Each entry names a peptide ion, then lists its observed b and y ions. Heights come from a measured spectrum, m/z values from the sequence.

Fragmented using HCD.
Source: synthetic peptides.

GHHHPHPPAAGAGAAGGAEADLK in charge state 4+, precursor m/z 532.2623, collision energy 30
- [147.113,7] <y1+>
- [195.088,10] <b2+>
- [260.197,12] <y2+>
- [380.695,3] <y8++>
- [408.864,5] <b13+++>
- [446.261,7] <y4+>
- [520.252,5] <b10++>
- [548.763,23] <b11++>
- [575.304,16] <y5+>
- [584.281,13] <b12++>
- [612.792,100] <b13++>
- [646.341,4] <y6+>
- [648.311,87] <b14++>
- [703.362,24] <y7+>
- [712.340,5] <b16++>
- [740.851,6] <b17++>
- [760.384,60] <y8+>
- [831.421,21] <y9+>

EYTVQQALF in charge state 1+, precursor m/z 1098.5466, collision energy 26
- [166.086,3] <y1+>
- [279.170,5] <y2+>
- [293.113,6] <b2+>
- [394.161,20] <b3+>
- [478.266,19] <y4+>
- [493.229,13] <b4+>
- [606.325,35] <y5+>
- [621.288,24] <b5+>
- [705.393,3] <y6+>
- [749.346,33] <b6+>
- [806.441,2] <y7+>
- [820.384,100] <b7+>
- [933.468,44] <b8+>

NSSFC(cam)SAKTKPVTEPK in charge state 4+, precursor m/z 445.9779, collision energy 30
- [147.113,16] <y1+>
- [202.082,15] <b2+>
- [244.166,100] <y2+>
- [287.166,3] <y5++>
- [335.692,37] <y6++>
- [373.208,3] <y3+>
- [395.899,22] <y11+++>
- [399.740,2] <y7++>
- [449.243,61] <y12+++>
- [450.263,3] <y8++>
- [474.256,20] <y4+>
- [498.266,64] <y13+++>
- [514.311,5] <y9++>
- [527.276,30] <y14+++>
- [549.830,6] <y10++>
- [556.287,18] <y15+++>
- [573.324,9] <y5+>
- [593.346,33] <y11++>
- [670.377,45] <y6+>
- [673.361,68] <y12++>
- [746.895,15] <y13++>
- [798.472,3] <y7+>
- [899.520,5] <y8+>

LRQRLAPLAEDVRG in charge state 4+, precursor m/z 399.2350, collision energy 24
- [223.622,1] <y4++>
- [232.140,8] <y2+>
- [246.829,2] <b6+++>
- [279.180,5] <b7+++>
- [288.143,1] <y5++>
- [323.661,2] <y6++>
- [331.209,27] <y3+>
- [334.222,1] <b5++>
- [369.740,65] <b6++>
- [418.267,8] <b7++>
- [446.236,36] <y4+>
- [474.809,100] <b8++>
- [510.327,63] <b9++>
- [574.849,6] <b10++>
- [575.278,25] <y5+>
- [632.362,2] <b11++>
- [646.315,10] <y6+>

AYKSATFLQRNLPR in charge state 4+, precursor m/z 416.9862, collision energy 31
- [175.119,11] <y1+>
- [235.108,3] <b2+>
- [272.172,14] <y2+>
- [299.519,1] <y7+++>
- [311.663,1] <b6++>
- [328.204,3] <y5++>
- [348.542,1] <y8+++>
- [363.203,2] <b3+>
- [385.256,3] <y3+>
- [392.233,46] <y6++>
- [448.775,100] <y7++>
- [465.258,1] <b12+++>
- [477.612,7] <y12+++>
- [499.299,6] <y4+>
- [521.272,6] <b5+>
- [522.309,84] <y8++>
- [531.967,3] <y13+++>
- [572.833,18] <y9++>
- [622.320,7] <b6+>
- [651.867,56] <y11++>
- [715.915,4] <y12++>
- [769.388,2] <b7+>